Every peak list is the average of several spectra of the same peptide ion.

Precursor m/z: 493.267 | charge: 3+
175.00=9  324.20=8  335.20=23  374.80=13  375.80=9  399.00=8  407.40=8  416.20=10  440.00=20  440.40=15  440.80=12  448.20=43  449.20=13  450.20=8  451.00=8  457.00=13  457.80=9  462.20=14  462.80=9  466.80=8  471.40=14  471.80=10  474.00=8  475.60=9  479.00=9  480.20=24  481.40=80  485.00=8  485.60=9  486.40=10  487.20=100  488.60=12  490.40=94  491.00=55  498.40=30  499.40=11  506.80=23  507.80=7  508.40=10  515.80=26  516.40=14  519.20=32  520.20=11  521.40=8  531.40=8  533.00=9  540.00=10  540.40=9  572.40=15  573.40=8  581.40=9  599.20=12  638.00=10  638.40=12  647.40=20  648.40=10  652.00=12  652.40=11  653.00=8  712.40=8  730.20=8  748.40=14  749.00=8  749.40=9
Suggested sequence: LATLVTMTQALC[+57.0215]R
Est. probability: 99%
Competing matches: none found
PTMs: carbamidomethylation on C12
Molecular formula: C62H112N18O19S2
Explained intensity: 44%
Cleavages seen: 9 of 12
Order not shown by the fragments: L1-L4
What each peak is:
175.00=9[n/a]  324.20=8[y5²⁺]  335.20=23[y2]  374.80=13[y6²⁺]  375.80=9[n/a]  399.00=8[n/a]  407.40=8[n/a]  416.20=10[n/a]  440.00=20[n/a]  440.40=15[y7²⁺]  440.80=12[n/a]  448.20=43[y3]  449.20=13[y3 M+1]  450.20=8[n/a]  451.00=8[n/a]  457.00=13[n/a]  457.80=9[n/a]  462.20=14[n/a]  462.80=9[n/a]  466.80=8[n/a]  471.40=14[n/a]  471.80=10[n/a]  474.00=8[n/a]  475.60=9[n/a]  479.00=9[n/a]  480.20=24[n/a]  481.40=80[n/a]  485.00=8[n/a]  485.60=9[n/a]  486.40=10[n/a]  487.20=100[parent-H2O³⁺]  488.60=12[n/a]  490.40=94[n/a]  491.00=55[y8²⁺]  498.40=30[b5]  499.40=11[b5 M+1]  506.80=23[n/a]  507.80=7[n/a]  508.40=10[n/a]  515.80=26[b10²⁺]  516.40=14[n/a]  519.20=32[y4]  520.20=11[y4 M+1]  521.40=8[n/a]  531.40=8[n/a]  533.00=9[n/a]  540.00=10[n/a]  540.40=9[y9²⁺]  572.40=15[b11²⁺]  573.40=8[n/a]  581.40=9[b6-H2O]  599.20=12[n/a]  638.00=10[n/a]  638.40=12[n/a]  647.40=20[y5]  648.40=10[y5 M+1]  652.00=12[n/a]  652.40=11[b12²⁺]  653.00=8[n/a]  712.40=8[b7-H2O]  730.20=8[n/a]  748.40=14[y6]  749.00=8[n/a]  749.40=9[n/a]

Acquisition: Sample organism: Danio rerio. How were the ions fragmented? By CID. Fragments were measured at unit resolution, so match them within 0.5 m/z.